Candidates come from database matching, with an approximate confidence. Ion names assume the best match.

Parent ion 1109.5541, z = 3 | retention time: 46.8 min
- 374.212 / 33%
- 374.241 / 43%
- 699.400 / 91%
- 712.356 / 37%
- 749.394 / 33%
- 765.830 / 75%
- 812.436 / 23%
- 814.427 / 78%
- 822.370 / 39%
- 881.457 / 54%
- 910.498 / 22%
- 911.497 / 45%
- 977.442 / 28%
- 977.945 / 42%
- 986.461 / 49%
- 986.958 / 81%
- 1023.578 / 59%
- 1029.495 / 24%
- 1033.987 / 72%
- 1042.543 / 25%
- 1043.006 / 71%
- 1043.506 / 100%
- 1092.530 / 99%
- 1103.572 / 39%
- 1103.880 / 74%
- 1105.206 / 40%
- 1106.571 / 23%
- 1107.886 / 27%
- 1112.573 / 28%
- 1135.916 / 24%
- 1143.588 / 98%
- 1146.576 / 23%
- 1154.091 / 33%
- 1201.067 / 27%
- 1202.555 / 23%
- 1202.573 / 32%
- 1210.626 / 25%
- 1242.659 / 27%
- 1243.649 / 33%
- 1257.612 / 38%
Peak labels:
m/z 374.24: y3
m/z 699.40: y6
m/z 765.83: b13++
m/z 814.43: y7
m/z 822.37: b14++
m/z 910.50: y8-NH3
m/z 977.44: b17-H2O++
m/z 977.95: b17-NH3++
m/z 986.46: b17++
m/z 986.96: b17++ isotope
m/z 1033.99: b18-H2O++
m/z 1042.54: y9
m/z 1043.01: b18++
m/z 1043.51: b18++ isotope
m/z 1092.53: b19++
m/z 1103.88: parent-NH3+++
m/z 1143.59: y10
m/z 1242.66: y11
Possible identities:
#1 RELNEAMSTYGYDIINTLVTDIDPDIQVK, 90%
Modifications: none
Chemical formula: C145H232N36O51S
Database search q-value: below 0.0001
Observed mass: 3325.640 Da

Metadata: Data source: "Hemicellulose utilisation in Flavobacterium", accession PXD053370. Sample from Flavobacterium sp. F52. Sample details: strain: DSM2064 (UW101); material: whole cells; medium: minimal A medium with glucose. Digest: trypsin. Acquisition was done on Orbitrap Fusion.